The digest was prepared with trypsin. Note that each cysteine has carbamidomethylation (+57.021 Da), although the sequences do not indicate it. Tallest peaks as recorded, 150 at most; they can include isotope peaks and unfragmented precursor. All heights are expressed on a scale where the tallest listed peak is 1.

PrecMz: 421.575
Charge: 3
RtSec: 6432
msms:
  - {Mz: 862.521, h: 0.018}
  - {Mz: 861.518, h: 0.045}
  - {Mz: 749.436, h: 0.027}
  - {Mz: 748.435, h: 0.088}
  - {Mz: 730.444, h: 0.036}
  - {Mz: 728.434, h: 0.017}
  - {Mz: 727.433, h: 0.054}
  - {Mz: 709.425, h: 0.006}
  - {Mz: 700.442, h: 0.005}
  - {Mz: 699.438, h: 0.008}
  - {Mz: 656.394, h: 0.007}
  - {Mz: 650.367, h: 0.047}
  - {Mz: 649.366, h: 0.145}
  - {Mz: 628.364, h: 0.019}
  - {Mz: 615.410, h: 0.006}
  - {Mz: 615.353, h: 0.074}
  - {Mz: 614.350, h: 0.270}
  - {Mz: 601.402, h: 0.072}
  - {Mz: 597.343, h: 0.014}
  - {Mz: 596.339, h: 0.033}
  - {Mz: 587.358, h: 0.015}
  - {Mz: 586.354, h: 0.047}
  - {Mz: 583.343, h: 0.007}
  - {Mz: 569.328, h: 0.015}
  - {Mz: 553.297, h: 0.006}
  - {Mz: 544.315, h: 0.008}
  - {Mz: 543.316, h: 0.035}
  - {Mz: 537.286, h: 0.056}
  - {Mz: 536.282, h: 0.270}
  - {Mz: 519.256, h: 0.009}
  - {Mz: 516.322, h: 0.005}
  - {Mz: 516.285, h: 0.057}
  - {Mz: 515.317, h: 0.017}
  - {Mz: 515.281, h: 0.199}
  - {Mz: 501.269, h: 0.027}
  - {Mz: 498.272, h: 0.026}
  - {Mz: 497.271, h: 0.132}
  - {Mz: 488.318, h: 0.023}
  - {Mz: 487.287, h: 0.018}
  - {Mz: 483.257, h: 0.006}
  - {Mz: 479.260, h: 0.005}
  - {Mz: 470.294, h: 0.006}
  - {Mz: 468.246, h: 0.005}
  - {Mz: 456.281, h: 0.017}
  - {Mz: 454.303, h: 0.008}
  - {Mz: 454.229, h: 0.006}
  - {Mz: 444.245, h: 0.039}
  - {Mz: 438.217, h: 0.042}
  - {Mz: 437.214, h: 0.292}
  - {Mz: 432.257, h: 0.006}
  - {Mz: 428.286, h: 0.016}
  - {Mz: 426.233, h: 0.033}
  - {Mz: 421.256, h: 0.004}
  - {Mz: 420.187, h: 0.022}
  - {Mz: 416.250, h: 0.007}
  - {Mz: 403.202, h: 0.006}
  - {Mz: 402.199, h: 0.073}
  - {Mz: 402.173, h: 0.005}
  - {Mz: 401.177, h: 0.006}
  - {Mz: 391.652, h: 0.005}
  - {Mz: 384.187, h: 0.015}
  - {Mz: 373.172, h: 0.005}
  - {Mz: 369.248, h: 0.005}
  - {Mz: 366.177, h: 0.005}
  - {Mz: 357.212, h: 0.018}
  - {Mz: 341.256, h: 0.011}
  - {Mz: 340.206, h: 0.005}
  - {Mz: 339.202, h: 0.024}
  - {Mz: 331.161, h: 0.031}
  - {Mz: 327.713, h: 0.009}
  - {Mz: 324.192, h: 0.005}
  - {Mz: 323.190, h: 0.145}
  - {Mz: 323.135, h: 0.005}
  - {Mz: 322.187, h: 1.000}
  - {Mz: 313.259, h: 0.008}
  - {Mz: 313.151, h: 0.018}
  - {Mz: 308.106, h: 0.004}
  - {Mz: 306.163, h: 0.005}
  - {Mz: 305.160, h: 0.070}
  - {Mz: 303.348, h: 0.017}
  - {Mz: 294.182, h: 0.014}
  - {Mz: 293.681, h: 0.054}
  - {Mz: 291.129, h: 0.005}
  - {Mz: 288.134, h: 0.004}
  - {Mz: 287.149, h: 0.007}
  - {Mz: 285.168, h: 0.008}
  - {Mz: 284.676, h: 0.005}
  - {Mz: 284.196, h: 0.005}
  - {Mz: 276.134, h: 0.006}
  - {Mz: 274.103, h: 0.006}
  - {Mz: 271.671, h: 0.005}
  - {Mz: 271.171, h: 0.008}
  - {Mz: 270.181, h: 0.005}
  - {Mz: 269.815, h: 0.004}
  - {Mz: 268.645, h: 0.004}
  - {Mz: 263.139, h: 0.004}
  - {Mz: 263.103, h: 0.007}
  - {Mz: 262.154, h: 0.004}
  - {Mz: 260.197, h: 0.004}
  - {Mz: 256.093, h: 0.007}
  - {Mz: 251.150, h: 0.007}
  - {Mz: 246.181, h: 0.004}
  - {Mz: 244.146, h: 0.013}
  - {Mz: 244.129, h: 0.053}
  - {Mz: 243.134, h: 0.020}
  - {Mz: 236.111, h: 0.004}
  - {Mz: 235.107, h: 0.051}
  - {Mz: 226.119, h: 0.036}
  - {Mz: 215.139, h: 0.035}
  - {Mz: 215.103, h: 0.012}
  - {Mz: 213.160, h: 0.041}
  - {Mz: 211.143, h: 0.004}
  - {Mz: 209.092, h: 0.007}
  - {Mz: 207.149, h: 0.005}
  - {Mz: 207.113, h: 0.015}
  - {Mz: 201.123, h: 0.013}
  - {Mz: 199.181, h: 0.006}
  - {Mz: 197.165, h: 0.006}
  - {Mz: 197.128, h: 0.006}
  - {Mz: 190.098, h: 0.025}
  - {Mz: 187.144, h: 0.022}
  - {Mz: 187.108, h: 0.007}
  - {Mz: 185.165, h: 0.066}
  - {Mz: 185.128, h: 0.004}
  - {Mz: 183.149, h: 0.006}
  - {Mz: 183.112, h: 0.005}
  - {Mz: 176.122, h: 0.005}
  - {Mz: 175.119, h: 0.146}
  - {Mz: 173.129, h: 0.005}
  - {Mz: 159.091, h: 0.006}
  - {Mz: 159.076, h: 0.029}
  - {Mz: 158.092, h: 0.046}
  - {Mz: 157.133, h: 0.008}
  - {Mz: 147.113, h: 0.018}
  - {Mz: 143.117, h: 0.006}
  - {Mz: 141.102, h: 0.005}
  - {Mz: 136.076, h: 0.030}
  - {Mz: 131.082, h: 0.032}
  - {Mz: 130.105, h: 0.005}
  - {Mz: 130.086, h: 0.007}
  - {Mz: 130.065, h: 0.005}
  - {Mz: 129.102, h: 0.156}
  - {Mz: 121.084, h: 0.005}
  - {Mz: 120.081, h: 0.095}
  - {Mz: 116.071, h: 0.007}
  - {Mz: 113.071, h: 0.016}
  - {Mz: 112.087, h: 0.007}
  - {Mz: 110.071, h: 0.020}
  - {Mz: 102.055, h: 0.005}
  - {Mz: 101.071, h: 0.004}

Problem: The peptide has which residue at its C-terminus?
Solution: Arginine (R).

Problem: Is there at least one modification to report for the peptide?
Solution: The answer is no.

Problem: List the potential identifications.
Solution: ASDKLVLVDFR (prob. 99%)

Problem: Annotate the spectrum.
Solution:
| m/z | ion |
|---|---|
| 112.087 | Imm-R-NH3 |
| 120.081 | Imm-F |
| 121.084 | Imm-F iso1 |
| 131.082 | a2 |
| 158.092 | y1-NH3 |
| 159.076 | b2 |
| 175.119 | y1 |
| 176.122 | y1 iso1 |
| 185.165 | internal LV-CO |
| 187.108 | internal VD-CO |
| 213.160 | internal LV |
| 215.103 | internal VD |
| 235.107 | internal DF-CO |
| 236.111 | internal DF-CO iso1 |
| 244.129 | internal DK |
| 256.093 | b3-H2O |
| 263.103 | internal DF |
| 268.645 | y4 2+ |
| 274.103 | b3 |
| 305.160 | y2-NH3 |
| 306.163 | y2-NH3 iso1 |
| 313.151 | internal SDK-H2O |
| 322.187 | y2 |
| 323.190 | y2 iso1 |
| 324.192 | y2 iso2 |
| 331.161 | internal SDK |
| 341.256 | internal KLV |
| 357.212 | internal DKL |
| 384.187 | b4-H2O |
| 402.199 | b4 |
| 403.202 | b4 iso1 |
| 437.214 | y3 |
| 438.217 | y3 iso1 |
| 444.245 | internal SDKL |
| 456.281 | internal DKLV |
| 487.287 | a5 |
| 497.271 | b5-H2O |
| 498.272 | b5-H2O iso1 |
| 515.281 | b5 |
| 516.285 | b5 iso1 |
| 519.256 | y4-NH3 |
| 536.282 | y4 |
| 537.286 | y4 iso1 |
| 586.354 | a6 |
| 587.358 | a6 iso1 |
| 596.339 | y10 2+ |
| 614.350 | b6 |
| 615.353 | b6 iso1 |
| 649.366 | y5 |
| 650.367 | y5 iso1 |
| 699.438 | a7 |
| 700.442 | a7 iso1 |
| 709.425 | b7-H2O |
| 727.433 | b7 |
| 728.434 | b7 iso1 |
| 748.435 | y6 |
| 749.436 | y6 iso1 |
| 861.518 | y7 |
| 862.521 | y7 iso1 |

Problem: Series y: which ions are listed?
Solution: y1, y2, y3, y4, y5, y6, y7 and y10.

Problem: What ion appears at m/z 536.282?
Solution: Ion: y4. m/z: 536.282. Corresponds to the last 4 residues (VDFR), charge 1+.